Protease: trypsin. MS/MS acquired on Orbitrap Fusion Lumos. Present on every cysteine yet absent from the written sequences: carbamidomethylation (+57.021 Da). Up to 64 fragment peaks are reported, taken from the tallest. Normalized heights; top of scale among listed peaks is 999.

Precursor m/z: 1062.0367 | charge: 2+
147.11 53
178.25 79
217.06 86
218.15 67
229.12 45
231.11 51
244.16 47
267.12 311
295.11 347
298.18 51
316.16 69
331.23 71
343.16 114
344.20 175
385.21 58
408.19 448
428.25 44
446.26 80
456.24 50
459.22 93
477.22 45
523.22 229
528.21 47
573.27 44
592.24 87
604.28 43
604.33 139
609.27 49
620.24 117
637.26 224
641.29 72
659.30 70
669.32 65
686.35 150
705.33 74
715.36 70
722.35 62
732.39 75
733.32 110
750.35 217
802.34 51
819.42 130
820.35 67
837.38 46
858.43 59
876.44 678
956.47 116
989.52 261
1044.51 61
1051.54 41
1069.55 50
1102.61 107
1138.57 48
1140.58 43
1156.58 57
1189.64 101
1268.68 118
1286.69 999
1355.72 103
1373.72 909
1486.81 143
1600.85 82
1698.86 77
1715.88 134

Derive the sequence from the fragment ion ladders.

Converting the precursor at m/z 1062.0367 (2+) to neutral mass gives 2122.059 Da.

From the C-terminus, the y series, with water plus one proton (19.018) as its origin:
y1 147.11: +128.09 = K
y2 218.15: +71.04 = A
y3 331.23: +113.08 = L/I
y4 446.26: +115.03 = D
y6 604.33: +158.07 = a mass that would fit A + S, or G + T
y7 732.39: +128.06 = Q
y8 819.42: +87.03 = S
y9 876.44: +57.02 = G
y10 989.52: +113.08 = L/I
y11 1102.61: +113.09 = L/I
y12 1189.64: +87.03 = S
y13 1286.69: +97.05 = P
y14 1373.72: +87.03 = S
y15 1486.81: +113.09 = L/I
y16 1600.85: +114.04 = N
y17 1715.88: +115.03 = D
Remainder from the last y ion to MH+: 407.19 = a stretch of undetermined residues

Reading from the N-terminal end, the b series starts at a proton (1.007):
b2 295.11: +294.10 = a mass that would fit F + M(+15.99), or M + Y
b3 408.19: +113.08 = L/I
b4 523.22: +115.03 = D
b5 637.26: +114.04 = N
b6 750.35: +113.09 = L/I
b7 837.38: +87.03 = S

So far the sequence reads <gap 294.10>LDNLSPSLLGSQ<gap 158.07>DLAK, with masses in place of the unread parts. Read L as L or I.

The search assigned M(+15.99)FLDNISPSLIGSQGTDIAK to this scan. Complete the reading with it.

294.10: M(+15.99)F, 294.104 by calculation
158.07: GT, 158.069 by calculation
The whole peptide comes to 2122.062 Da, against 2122.059 measured.

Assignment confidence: high, 99%
Annotated peaks: y1 = 147.11; y2 = 218.15; int LD = 229.12; b2-CH4SO = 231.11; a2 = 267.12; b2 = 295.11; int ISP = 298.18; y3 = 331.23; int LDN = 343.16; b3-CH4SO = 344.20; int ISPS = 385.21; b3 = 408.19; y4-H2O = 428.25; y4 = 446.26; int LDNI = 456.24; b4-CH4SO = 459.22; b4 = 523.22; b5-CH4SO = 573.27; y6 = 604.33; a5 = 609.27; b5-NH3 = 620.24; b5 = 637.26; b6-CH4SO = 686.35; y7-NH3 = 715.36; a6 = 722.35; y7 = 732.39; b6-NH3 = 733.32; b6 = 750.35; y8 = 819.42; b7-NH3 = 820.35; b7 = 837.38; y9 = 876.44; y10 = 989.52; y11 = 1102.61; y12 = 1189.64; y13-H2O = 1268.68; y13 = 1286.69; y14-H2O = 1355.72; y14 = 1373.72; y15 = 1486.81; y16 = 1600.85; y17-NH3 = 1698.86; y17 = 1715.88